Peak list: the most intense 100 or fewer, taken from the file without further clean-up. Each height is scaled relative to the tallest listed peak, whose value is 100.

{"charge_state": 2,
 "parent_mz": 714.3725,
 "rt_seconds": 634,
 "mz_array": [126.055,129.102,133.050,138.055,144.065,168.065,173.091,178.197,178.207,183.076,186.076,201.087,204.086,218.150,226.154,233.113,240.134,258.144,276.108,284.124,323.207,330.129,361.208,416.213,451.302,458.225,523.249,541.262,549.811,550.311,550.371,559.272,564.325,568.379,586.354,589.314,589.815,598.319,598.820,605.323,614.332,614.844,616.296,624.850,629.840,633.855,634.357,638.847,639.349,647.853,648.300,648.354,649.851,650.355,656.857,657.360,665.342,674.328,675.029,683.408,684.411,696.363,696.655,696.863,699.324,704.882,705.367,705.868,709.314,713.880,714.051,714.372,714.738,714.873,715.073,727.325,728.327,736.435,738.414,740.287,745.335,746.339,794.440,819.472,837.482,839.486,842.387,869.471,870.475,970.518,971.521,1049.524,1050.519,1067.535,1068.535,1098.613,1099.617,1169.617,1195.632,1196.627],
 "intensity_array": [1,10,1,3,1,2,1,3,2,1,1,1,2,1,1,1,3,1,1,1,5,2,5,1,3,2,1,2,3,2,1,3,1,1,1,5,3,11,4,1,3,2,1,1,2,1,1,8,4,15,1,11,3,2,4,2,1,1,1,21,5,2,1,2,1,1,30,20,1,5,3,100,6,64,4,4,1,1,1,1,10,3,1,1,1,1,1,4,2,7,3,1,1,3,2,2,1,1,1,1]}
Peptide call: EAEKTGEPPKKVD
Reliability: 0.99
Runners-up: nothing close
Modifications: none
Chemical formula: C61H102N16O23
Share of listed intensity explained: 83%
Cleavages seen: 11 of 12
Source protein: Ribulose bisphosphate carboxylase/oxygenase activase, chloroplastic (LOC112292188, A0A2K1JCZ6)
Protein positions: 59-71
Precursor neutral mass: 1426.730 Da
Labelled peaks: 714.372 [parent^2+], 714.873 [parent^2+ 13C], 705.367 [parent-H2O^2+], 683.408 [y6], 705.868 [parent-H2O^2+ 13C], 647.853 [b12^2+], 598.319 [b11^2+], 648.354 [b12^2+ 13C], 745.335 [b7], 638.847 [b12-H2O^2+], 970.518 [y9], 361.208 [y3], 684.411 [y6 13C], 589.314 [b11-H2O^2+], 323.207 [internal PPK], 727.325 [b7-H2O], 598.820 [b11^2+ 13C], 639.349 [b12-H2O^2+ 13C], 869.471 [y8], 549.811 [y10^2+], 451.302 [internal PPKK], 649.851 [y12^2+], 559.272 [b5], 971.521 [y9 13C], 240.134 [internal EK-H2O], 614.332 [y11^2+], 589.815 [b11-H2O^2+ 13C], 1067.535 [b10], 746.339 [b7 13C], 870.475 [y8 13C], 330.129 [b3], 1098.613 [y10], 541.262 [b5-H2O], 650.355 [y12^2+ 13C], 458.225 [b4], 1068.535 [b10 13C], 550.311 [y10^2+ 13C], 201.087 [b2], 550.371 [internal PPKKV], 416.213 [internal EKTG], 616.296 [b6], 728.327 [b7-H2O 13C], 586.354 [y5], 258.144 [internal EK], 226.154 [internal PK], 842.387 [b8], 183.076 [b2-H2O], 173.091 [a2], 1195.632 [b11], 605.323 [y11-H2O^2+], 794.440 [y7-H2O], 1099.617 [y10 13C], 284.124 [internal GEP], 233.113 [y2], 1050.519 [b10-H2O 13C], 1049.524 [b10-H2O], 1196.627 [b11 13C]

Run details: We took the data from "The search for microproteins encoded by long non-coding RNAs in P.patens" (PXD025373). Organism of origin: Physcomitrium patens. The sample: material: gametophore; extract: endogenous peptides. Protease digestion: not performed. Instrument: Q Exactive HF; fragmentation: HCD.